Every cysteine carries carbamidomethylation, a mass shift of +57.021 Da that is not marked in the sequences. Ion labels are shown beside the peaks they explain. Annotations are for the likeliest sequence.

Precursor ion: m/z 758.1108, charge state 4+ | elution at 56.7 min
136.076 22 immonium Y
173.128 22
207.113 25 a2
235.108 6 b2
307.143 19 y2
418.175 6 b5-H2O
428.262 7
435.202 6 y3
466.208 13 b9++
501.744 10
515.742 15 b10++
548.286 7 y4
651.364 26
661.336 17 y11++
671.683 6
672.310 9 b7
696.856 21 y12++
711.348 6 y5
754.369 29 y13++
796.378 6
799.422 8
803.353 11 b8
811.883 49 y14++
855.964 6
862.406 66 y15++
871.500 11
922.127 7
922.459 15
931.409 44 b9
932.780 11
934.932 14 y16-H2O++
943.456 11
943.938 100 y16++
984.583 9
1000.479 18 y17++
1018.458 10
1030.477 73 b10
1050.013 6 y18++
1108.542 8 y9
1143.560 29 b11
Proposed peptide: SFGGSHVMQVIYTDDAGRPQTAYLQCK - 0.99
Modified residues: only the fixed ones | Formula: C131H201N37O42S2 | Share of listed intensity explained: 79% | Bond coverage: 16 of 26 | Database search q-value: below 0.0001 | Measured neutral mass: 3028.414 Da | Order not fixed by the main ion series: S1-F2, G3-V7, G17-R18, P19-A22, C26-K27

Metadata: This sample is of Homo sapiens origin. The sample: strain: U2OS; material: cells; genotype: overexpression of TMEM55B-GFP; extract: GFP immunoprecipitation, gel bands. Digestion protease: trypsin. Mass spectrometer Orbitrap Fusion Lumos, fragmentation HCD.